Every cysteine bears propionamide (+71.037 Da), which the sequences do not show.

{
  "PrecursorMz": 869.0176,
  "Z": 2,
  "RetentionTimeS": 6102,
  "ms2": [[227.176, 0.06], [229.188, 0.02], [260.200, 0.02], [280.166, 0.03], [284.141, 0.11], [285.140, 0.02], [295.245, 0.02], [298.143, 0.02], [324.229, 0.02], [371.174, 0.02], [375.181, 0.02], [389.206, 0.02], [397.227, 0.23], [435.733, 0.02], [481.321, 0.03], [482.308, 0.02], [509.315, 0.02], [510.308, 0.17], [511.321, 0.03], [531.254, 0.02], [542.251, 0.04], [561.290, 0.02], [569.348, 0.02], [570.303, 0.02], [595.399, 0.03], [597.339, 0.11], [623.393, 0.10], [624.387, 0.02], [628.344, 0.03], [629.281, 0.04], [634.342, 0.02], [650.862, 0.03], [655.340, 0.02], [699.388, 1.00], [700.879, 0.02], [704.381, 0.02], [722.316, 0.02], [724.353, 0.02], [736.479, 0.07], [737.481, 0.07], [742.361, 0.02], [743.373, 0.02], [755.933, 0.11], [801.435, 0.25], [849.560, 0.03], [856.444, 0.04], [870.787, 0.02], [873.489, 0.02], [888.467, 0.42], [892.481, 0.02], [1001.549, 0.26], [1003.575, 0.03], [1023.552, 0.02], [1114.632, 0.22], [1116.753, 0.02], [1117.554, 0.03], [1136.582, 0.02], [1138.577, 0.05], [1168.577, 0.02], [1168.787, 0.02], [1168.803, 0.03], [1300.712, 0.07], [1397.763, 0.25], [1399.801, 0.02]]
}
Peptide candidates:
1. ILIPWLLSPESLDIK (near certain, 99%)
PTMs: none | Mass error: +4.7 ppm | Share of listed intensity explained: 73% | Cleavages seen: 9 of 14 | Protein match: Atlastin-1 (ATL1, Q8WXF7) | Position in protein: 299-313 | Protein's organism: Homo sapiens
Labelled peaks: y2 +IK (260.200) | y6 (704.381) | y7 +P (801.435) | y8 +S (888.467) | y9 +L (1001.549) | y10 +L (1114.632) | y11 +W (1300.712) | y11 2+ (650.862) | y12 +P (1397.763) | y12 2+ (699.388) | y13 2+ +I (755.933) | b2 +IL (227.176) | b5 +IPW (623.393) | b6 +L (736.479) | b7 +L (849.560) | y8-H2O 2+ (435.733) | a5 (595.399) | internal PW (284.141) | internal LIP (324.229) | internal LIPW (510.308) | internal PWLLS (597.339)

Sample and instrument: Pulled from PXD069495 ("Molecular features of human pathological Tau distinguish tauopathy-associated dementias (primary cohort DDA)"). The origin of the sample is Homo sapiens. Conditions of this sample: material: cerebral cortex; clinical group: Alzheimer disease; extract: sarkosyl-insoluble fraction. Proteolysis: trypsin. MS/MS acquired on timsTOF Pro.